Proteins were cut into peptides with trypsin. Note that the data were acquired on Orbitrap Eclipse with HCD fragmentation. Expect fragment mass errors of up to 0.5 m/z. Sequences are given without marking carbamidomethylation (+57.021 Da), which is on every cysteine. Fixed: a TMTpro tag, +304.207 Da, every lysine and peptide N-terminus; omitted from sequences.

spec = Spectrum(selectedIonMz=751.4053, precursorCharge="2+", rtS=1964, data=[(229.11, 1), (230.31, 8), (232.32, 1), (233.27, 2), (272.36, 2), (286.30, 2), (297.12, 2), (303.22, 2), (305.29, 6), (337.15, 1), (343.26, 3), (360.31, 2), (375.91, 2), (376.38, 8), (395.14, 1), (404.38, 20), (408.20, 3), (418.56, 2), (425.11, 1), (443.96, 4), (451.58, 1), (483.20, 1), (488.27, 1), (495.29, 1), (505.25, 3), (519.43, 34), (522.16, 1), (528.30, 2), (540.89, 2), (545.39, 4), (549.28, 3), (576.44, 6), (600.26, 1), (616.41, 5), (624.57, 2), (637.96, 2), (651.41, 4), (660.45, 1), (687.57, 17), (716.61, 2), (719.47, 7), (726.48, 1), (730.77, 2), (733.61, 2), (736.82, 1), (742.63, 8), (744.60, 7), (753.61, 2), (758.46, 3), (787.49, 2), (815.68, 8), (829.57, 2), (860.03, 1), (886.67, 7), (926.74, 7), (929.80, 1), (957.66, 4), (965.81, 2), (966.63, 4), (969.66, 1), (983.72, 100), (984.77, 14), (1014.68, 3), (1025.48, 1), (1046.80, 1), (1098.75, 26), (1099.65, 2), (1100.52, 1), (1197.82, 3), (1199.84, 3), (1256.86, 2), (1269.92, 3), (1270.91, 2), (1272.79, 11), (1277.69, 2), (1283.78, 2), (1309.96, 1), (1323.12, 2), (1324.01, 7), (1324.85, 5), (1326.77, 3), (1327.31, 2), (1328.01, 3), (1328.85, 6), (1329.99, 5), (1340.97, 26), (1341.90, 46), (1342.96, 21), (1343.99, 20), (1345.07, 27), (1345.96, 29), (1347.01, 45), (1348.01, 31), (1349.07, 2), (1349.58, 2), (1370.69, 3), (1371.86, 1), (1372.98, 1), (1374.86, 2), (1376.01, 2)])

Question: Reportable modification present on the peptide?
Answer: No, none.

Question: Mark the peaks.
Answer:
360.31  y4+
545.39  y6+
616.41  y7+
687.57  y8+
758.46  y9+
926.74  y11+
983.72  y12+
1098.75  y13+
404.38  b1+
519.43  b2+
576.44  b3+
744.60  b5+
815.68  b6+
886.67  b7+
957.66  b8+
1014.68  b9+
1199.84  b11+
1328.01  b13+
966.63  y12-NH3+
376.38  a1+
742.63  parent-H2O++
984.77  y12+ 13C
1099.65  y13+ 13C

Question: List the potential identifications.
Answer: VDGPAAAAGQGGAR (0.99)